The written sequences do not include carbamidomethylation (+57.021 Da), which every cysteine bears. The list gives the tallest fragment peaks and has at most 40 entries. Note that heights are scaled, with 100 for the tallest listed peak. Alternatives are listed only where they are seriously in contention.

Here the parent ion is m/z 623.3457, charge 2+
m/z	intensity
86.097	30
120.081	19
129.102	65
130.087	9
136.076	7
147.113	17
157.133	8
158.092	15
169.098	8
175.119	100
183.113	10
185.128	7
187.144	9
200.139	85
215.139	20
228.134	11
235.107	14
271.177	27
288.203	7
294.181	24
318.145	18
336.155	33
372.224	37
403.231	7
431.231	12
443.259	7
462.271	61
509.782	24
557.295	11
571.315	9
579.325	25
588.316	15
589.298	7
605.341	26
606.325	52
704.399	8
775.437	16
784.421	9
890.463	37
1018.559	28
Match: LNIGTGVETSVR (prob. 75%); anything else (prob. 25%)
Assignments: 175.119 y1 | 200.139 a2 | 462.271 y4 | 86.097 imm(L/I) | 1018.559 y10 | 509.782 y10(2+) | 158.092 y1-NH3 | 228.134 b2 | 784.421 b8

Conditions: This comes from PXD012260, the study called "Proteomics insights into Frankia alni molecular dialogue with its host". Species: Frankia alni ACN14a. Experimental condition: strain: ACN14a. Digestion was done with trypsin. The mass spectrometer used for acquisition was Q Exactive.